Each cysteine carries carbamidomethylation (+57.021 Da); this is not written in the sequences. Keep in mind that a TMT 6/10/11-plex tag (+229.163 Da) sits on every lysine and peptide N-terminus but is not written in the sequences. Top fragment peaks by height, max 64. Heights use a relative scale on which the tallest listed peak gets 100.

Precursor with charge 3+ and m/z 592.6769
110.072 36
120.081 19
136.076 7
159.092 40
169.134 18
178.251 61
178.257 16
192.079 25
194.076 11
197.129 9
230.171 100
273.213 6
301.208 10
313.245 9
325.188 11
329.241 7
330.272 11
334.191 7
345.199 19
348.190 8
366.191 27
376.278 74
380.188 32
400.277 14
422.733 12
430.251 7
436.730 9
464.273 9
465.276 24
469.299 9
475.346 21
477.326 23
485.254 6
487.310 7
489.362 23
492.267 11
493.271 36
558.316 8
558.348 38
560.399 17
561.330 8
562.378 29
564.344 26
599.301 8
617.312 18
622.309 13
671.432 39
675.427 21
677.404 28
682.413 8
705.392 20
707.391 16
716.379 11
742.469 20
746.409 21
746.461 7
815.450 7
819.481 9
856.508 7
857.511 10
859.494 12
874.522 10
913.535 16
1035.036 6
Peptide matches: {"AVSALANGWDSVK": "almost certain"}
Calculated monoisotopic mass: 1774.9983 Da; Precursor mass error: +5.9 ppm; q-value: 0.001; Source protein: tRNA modification GTPase MnmE (mnmE, Q24M98); Position in protein: 404-416; Precursor neutral mass: 1775.009 Da; Order not shown by the fragments: none
Assigned peaks: 159.092 -> imm. W, 230.171 -> intact tag, 273.213 -> a1, 301.208 -> b1, 376.278 -> y1, 400.277 -> b2, 469.299 -> b3-H2O, 475.346 -> y2, 487.310 -> b3, 558.348 -> b4, 562.378 -> y3, 671.432 -> b5, 677.404 -> y4, 742.469 -> b6, 856.508 -> b7, 913.535 -> b8

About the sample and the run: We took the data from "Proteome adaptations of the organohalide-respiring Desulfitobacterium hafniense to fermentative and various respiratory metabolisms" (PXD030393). Taxonomy: Desulfitobacterium hafniense DCB-2. Sample details: strain: DCB-2; material: cells; extract: OFF-Gel peptide fraction; fraction: 04. Digest: trypsin. Spectra were acquired by HCD fragmentation; the instrument was Orbitrap Fusion Lumos.